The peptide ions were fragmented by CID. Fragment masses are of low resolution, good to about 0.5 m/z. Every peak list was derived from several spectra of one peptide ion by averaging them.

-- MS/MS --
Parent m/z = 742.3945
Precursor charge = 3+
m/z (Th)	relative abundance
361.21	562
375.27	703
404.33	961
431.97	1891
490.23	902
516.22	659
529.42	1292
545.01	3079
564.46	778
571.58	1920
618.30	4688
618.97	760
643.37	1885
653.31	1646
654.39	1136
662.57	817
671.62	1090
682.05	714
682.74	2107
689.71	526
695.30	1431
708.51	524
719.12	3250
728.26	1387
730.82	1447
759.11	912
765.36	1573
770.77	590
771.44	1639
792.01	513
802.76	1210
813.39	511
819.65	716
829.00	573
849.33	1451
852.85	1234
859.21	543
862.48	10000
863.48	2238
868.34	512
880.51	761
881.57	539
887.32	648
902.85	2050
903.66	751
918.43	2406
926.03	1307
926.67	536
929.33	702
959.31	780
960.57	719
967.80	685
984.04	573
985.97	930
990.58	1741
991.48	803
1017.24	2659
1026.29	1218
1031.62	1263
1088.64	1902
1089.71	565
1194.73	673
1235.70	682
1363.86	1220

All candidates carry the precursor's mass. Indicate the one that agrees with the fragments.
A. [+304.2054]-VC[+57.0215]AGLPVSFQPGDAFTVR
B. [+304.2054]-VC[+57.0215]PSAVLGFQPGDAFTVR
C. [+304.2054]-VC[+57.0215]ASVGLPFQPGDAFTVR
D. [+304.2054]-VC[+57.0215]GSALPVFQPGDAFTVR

It is B, [+304.2054]-VC[+57.0215]PSAVLGFQPGDAFTVR. Count of matched b and y ions: 13 for A, 16 for B, 13 for C and 14 for D.

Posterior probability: 0.99
Fragment annotation: 375.27 [y_3], 404.33 [b_1], 431.97 [y_8^2+], 545.01 [b_8^2+], 564.46 [b_2], 618.30 [b_9^2+], 643.37 [b_3-H2O], 682.74 [b_10^2+], 708.51 [y_6], 765.36 [y_7], 852.85 [b_14^2+], 862.48 [y_8], 863.48 [y_8 isotope], 918.43 [b_6], 926.03 [b_15^2+], 990.58 [y_9], 991.48 [y_9 isotope], 1017.24 [b_17-H2O^2+], 1026.29 [b_17^2+], 1031.62 [b_7], 1088.64 [b_8], 1089.71 [b_8 isotope], 1194.73 [y_11], 1235.70 [b_9], 1363.86 [b_10]